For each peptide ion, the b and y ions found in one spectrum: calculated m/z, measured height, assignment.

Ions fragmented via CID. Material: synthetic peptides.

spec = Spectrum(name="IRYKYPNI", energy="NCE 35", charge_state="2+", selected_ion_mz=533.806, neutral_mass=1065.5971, mz_array=np.array([246.145,270.192,281.179,343.198,411.237,433.256,468.259,477.264,506.261,561.351,724.414,797.419,821.467,935.510,953.520]), intensity_array=np.array([5,5,2,25,13,1,27,100,19,17,31,3,2,2,2]), ion=["y2","b2","b4^2+","y3","b6^2+","b3","b7^2+","y7^2+","y4","b4","b5","y6","b6","b7","y7"])

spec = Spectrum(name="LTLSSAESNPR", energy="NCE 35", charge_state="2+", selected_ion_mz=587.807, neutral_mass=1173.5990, mz_array=np.array([175.119,215.139,272.172,328.223,380.683,386.215,415.255,424.199,473.247,480.741,502.287,531.265,573.324,602.289,673.326,702.367,760.358,789.399,847.390,903.442,960.474,1000.495,1061.522]), intensity_array=np.array([2,15,44,3,3,31,18,5,49,69,9,12,15,68,65,13,81,12,100,24,59,2,3]), ion=["y1","b2","y2","b3","y7^2+","y3","b4","y8^2+","y4","y9^2+","b5","y10^2+","b6","y5","y6","b7","y7","b8","y8","b9","y9","b10","y10"])

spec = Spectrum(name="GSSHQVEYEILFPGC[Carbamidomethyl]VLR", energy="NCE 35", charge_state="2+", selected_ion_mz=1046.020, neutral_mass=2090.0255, mz_array=np.array([497.210,547.302,596.279,604.324,701.376,725.321,848.445,852.888,888.385,930.477,961.529,973.993,1017.427,1074.613,1130.511,1203.655,1243.595,1366.719,1390.664,1487.717,1495.761,1544.738,1594.830,1722.888,1916.921]), intensity_array=np.array([5,1,7,2,100,8,56,1,8,7,25,2,14,15,21,10,47,14,62,2,11,1,9,3,2]), ion=["b5","y4","b6","y5","y6","b7","y7","b15^2+","b8","y15^2+","y8","y16^2+","b9","y9","b10","y10","b11","y11","b12","b13","y12","b14","y13","y14","b17"])

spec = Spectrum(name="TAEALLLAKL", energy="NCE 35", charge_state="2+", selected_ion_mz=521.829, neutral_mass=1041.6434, mz_array=np.array([173.092,260.197,279.205,302.135,331.234,335.747,373.172,435.787,444.318,456.282,471.305,486.256,557.402,599.340,670.486,712.424,741.523,783.461,870.566,911.556]), intensity_array=np.array([6,10,4,3,9,11,5,5,34,100,4,20,7,40,7,16,6,49,14,38]), ion=["b2","y2","y5^2+","b3","y3","y6^2+","b4","y8^2+","y4","b9^2+","y9^2+","b5","y5","b6","y6","b7","y7","b8","y8","b9"])

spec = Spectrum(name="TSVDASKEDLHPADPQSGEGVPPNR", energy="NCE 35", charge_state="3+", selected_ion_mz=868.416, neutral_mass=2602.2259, mz_array=np.array([288.155,291.672,386.215,403.182,409.698,413.214,456.730,467.212,474.219,483.267,520.760,561.251,569.286,582.336,592.283,639.357,640.810,662.318,676.328,689.346,710.844,733.842,768.400,779.374,782.368,818.389,825.421,835.916,846.397,889.913,893.429,912.453,918.424,933.416,957.951,982.945,1011.456,1021.998,1040.512,1046.500,1060.990,1065.514,1101.033,1109.517,1137.565,1158.043,1158.546,1183.559,1208.080,1215.064,1251.596,1252.592,1323.629,1351.649,1420.682,1466.676,1563.729]), intensity_array=np.array([1,1,2,3,4,1,6,4,3,60,3,4,28,9,19,14,18,2,14,7,35,100,6,12,7,7,31,50,35,2,3,13,8,41,5,13,2,11,4,15,40,21,14,3,98,2,13,52,4,3,1,14,4,4,25,13,5]), ion=["b3","y5^2+","y3","b4","b8^2+","y8^2+","y9^2+","b9^2+","b5","y4","y10^2+","b6","y11^2+","y5","b11^2+","y6","b12^2+","y13^2+","b13^2+","b7","y14^2+","b14^2+","y7","y15^2+","b15^2+","b8","y8","y16^2+","b16^2+","b17^2+","y17^2+","y9","b18^2+","b9","y18^2+","b19^2+","b20^2+","y19^2+","y10","b10","b21^2+","y20^2+","y21^2+","b22^2+","y11","b23^2+","y22^2+","b11","y23^2+","b24^2+","y24^2+","y12","y13","b13","y14","b14","b15"])

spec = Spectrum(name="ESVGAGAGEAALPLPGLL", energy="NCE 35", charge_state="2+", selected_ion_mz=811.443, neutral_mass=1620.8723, mz_array=np.array([245.186,302.207,373.172,399.260,444.209,501.230,512.344,572.267,609.397,629.289,722.481,758.332,793.518,829.369,864.555,900.406,993.598,1013.490,1050.619,1110.543,1121.656,1178.678,1223.627,1249.715,1306.737,1320.679,1377.701]), intensity_array=np.array([2,2,1,64,2,1,4,2,77,2,66,23,88,8,12,41,5,72,6,6,2,4,100,3,6,2,5]), ion=["y2","y3","b4","y4","b5","b6","y5","b7","y6","b8","y7","b9","y8","b10","y9","b11","y10","b12","y11","b13","y12","y13","b14","y14","y15","b15","b16"])

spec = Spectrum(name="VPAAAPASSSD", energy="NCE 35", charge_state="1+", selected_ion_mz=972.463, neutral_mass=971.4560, mz_array=np.array([339.203,395.141,410.240,507.293,563.231,578.330,634.268,665.362,705.305,752.394,839.426]), intensity_array=np.array([1,2,5,2,100,3,26,10,3,16,21]), ion=["b4","y4","b5","b6","y6","b7","y7","b8","y8","b9","b10"])